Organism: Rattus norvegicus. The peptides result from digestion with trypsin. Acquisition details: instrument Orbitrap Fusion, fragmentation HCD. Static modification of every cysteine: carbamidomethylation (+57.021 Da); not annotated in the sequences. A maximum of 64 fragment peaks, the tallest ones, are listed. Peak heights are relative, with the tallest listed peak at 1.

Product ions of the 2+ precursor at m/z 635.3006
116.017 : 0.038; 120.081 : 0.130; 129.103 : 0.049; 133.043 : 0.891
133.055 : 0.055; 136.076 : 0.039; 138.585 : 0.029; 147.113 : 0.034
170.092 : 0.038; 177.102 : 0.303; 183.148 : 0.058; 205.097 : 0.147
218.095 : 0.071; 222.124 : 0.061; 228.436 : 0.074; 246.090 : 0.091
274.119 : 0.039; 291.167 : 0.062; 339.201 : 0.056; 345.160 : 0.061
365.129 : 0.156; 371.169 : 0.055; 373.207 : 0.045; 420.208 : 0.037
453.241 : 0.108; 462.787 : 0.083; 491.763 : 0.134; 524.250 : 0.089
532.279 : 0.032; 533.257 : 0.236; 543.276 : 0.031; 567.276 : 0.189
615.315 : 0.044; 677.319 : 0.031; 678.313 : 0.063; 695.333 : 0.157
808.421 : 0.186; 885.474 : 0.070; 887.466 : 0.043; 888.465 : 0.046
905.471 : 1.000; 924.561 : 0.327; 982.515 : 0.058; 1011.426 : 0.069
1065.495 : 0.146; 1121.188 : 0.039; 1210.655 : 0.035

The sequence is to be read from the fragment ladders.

Precursor m/z 635.3006 at 2+ works out to 1268.587 Da neutral mass.

y ladder (C-terminus first), start = water + proton (19.018):
y1 147.113: +128.095 = K
y3 291.167: +144.054 = a gap that may be G + S (this step gives no order)
y4 420.208: +129.041 = E
y5 567.276: +147.068 = F
y6 695.333: +128.057 = Q
y7 808.421: +113.088 = L/I
y8 905.471: +97.050 = P
y9 1065.495: +160.024 = C(+57.02)
Last y -> MH+ (whole peptide): 204.10 = a gap that may be F + G (this step gives no order)

b ions, from the N-terminus, starting at a proton (1.007):
b2 205.097: +204.090 = a gap that may be F + G (this step gives no order)
b3 365.129: +160.032 = C(+57.02)

These singly charged ions give only part of the sequence: [204.090 Da]CPLQFE[144.054 Da]K. L stands for leucine or isoleucine, which have the same mass.

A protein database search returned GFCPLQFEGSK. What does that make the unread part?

204.090: GF, 204.090 by calculation
144.054: GS, 144.053 by calculation
Its calculated mass is 1268.586 Da, and the precursor gives 1268.587.

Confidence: 0.99
Fragment annotation: {"120.081": "imm. F", "129.103": "y1-H2O", "133.043": "imm. C(cam)", "147.113": "y1", "177.102": "a2", "205.097": "b2", "291.167": "y3", "339.201": "int PLQ", "365.129": "b3", "420.208": "y4", "453.241": "y8^2+", "524.250": "y9-H2O^2+", "533.257": "y9^2+", "567.276": "y5", "615.315": "int PLQFE", "677.319": "y6-H2O", "678.313": "y6-NH3", "695.333": "y6", "808.421": "y7", "887.466": "y8-H2O", "888.465": "y8-H2O M+1", "905.471": "y8", "1065.495": "y9"}